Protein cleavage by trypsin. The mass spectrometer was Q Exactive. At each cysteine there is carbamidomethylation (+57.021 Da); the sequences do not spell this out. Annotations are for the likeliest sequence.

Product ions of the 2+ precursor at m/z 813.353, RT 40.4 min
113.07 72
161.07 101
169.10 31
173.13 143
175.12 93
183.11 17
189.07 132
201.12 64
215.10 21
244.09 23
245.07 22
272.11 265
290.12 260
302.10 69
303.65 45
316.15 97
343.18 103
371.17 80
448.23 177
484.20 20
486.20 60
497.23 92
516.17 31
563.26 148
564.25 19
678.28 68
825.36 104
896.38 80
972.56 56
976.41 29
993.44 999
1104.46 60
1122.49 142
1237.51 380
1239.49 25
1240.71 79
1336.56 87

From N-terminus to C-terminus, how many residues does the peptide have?
Number of residues: 15.

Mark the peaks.
175.12 y1 +R; 448.23 y4 +AMA; 563.26 y5 +D; 678.28 y6 +D; 825.36 y7 +F; 993.44 y9 +PA; 497.23 y9++; 1122.49 y10 +E; 1237.51 y11 +D; 189.07 b2 +GM; 290.12 b3 +T; 976.41 y9-NH3; 272.11 b3-H2O; 371.17 b4-H2O; 486.20 b5-H2O; 161.07 a2; 169.10 internal-PA; 173.13 internal-TV-CO; 183.11 internal-TV-H2O; 201.12 internal-TV; 215.10 internal-VD; 302.10 internal-DDA; 316.15 internal-TVD

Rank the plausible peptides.
GMTVDEPAFDDAMAR, probability 0.99